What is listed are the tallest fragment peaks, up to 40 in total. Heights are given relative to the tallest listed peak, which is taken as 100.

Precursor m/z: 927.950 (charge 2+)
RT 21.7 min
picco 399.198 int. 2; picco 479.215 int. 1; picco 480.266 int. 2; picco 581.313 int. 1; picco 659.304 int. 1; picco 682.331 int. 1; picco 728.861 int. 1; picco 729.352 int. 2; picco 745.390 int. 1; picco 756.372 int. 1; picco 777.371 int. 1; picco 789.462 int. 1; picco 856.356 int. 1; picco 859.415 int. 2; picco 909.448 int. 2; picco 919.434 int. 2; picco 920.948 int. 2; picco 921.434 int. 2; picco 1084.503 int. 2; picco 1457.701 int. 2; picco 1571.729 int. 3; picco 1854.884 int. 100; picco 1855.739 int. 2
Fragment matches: y4 = 480.27, y5 +T = 581.31, y7 +DY = 859.42, y12(2+) = 728.86, b4 = 399.20, b6 +PY = 659.30, b8 +LH = 909.45, y13-NH3(2+) = 777.37, parent-NH3(2+) = 919.43, parent = 1854.88
Matches:
1. NAVNPYLHSDYTPAHR - fairly confident
Theoretical neutral mass: 1853.8809 Da
Intensity explained: 85%
Backbone bonds with an ion: 6 of 15
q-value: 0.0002
Protein match: Signal peptide peptidase A (sppA, A0A0H3C8B4)
Measured neutral mass: 1853.885 Da

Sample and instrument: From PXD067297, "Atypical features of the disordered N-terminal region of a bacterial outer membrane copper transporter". In terms of species, the sample is from Caulobacter vibrioides NA1000. Experimental condition: strain: NA1000; medium: PYE. The proteins were cleaved with trypsin. Tandem mass spectra were obtained on timsTOF Pro.